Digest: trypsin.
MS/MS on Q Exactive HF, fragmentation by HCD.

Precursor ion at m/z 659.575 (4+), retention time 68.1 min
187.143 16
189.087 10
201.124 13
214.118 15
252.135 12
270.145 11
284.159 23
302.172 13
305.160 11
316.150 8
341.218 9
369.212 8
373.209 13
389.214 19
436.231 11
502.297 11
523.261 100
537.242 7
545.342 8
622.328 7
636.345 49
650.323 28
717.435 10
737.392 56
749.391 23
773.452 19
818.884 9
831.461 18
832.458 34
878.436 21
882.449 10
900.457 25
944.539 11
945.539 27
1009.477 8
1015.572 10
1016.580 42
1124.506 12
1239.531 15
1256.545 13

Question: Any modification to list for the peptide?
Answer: No, none.

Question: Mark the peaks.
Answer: 436.231 (y3 +NFR); 523.261 (y4 +S); 636.345 (y5 +I); 737.392 (y6 +T); 900.457 (y7 +Y); 537.242 (b5); 650.323 (b6 +L); 749.391 (b7 +V); 878.436 (b8 +E); 1009.477 (b9 +M); 1124.506 (b10 +D); 1239.531 (b11 +D); 818.884 (b15²⁺); 305.160 (y2-NH3); 882.449 (y7-H2O); 201.124 (a2); 622.328 (a6); 252.135 (internal PTA-H2O); 270.145 (internal PTA); 369.212 (internal PTAV)

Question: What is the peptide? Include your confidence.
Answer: VENHGLVEMDDKPTAVYTISNFR
How sure: very strong
Probable co-eluting peptide: TSIAIDTIINQK (2+), giving 189.087 (b2); 302.172 (b3); 373.209 (b4); 389.214 (y3); 502.297 (y4); 831.461 (y7); 944.539 (y8); 1015.572 (y9)